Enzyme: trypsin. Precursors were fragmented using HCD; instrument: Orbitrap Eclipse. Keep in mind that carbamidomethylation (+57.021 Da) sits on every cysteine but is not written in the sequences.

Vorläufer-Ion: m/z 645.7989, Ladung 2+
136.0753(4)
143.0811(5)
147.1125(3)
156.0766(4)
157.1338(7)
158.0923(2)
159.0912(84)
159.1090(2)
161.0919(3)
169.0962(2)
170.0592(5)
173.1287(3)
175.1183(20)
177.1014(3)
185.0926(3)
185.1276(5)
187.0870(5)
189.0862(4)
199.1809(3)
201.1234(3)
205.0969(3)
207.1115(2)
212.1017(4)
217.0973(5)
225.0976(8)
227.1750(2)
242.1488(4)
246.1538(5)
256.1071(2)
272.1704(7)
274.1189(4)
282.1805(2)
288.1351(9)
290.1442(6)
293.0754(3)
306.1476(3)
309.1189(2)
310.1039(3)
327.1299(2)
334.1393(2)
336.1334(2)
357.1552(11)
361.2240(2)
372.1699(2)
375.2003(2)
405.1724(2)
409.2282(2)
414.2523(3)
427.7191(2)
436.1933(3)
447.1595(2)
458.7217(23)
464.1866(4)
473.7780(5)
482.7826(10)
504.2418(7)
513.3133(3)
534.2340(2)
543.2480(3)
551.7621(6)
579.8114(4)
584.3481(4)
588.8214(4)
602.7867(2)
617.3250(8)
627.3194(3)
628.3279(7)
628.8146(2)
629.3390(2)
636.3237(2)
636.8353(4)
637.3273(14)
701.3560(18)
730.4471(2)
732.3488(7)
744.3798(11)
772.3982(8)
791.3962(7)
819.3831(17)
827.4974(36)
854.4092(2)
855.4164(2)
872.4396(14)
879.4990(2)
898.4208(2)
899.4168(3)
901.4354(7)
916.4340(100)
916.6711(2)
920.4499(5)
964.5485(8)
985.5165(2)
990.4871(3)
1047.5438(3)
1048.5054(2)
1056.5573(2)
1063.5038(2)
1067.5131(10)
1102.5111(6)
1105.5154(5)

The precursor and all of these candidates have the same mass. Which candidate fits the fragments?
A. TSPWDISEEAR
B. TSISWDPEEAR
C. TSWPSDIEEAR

C
Count of matched b and y ions: 8 for A, 7 for B and 12 for C.

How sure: 99%
Peak assignments: 916.4340 is y8; 159.0912 is Imm-W; 458.7217 is y8(2+); 175.1183 is y1; 819.3831 is y7; 357.1552 is b3-H2O; 617.3250 is y5; 732.3488 is y6; 504.2418 is y4; 1102.5111 is y9; 551.7621 is y9(2+); 246.1538 is y2; 189.0862 is b2; 274.1189 is internal SW; 161.0919 is a2; 543.2480 is y9-NH3(2+); 899.4168 is y8-NH3; 185.0926 is internal PS; 898.4208 is y8-H2O; 158.0923 is y1-NH3; 256.1071 is internal SW-H2O; 375.2003 is y3
Probably co-isolated: FSAIQCAAAVPR, 2+, precursor 645.83. Ions: 272.1704 is y2; 513.3133 is y5; 584.3481 is y6; 744.3798 is y7; 872.4396 is y8; 985.5165 is y9; 1056.5573 is y10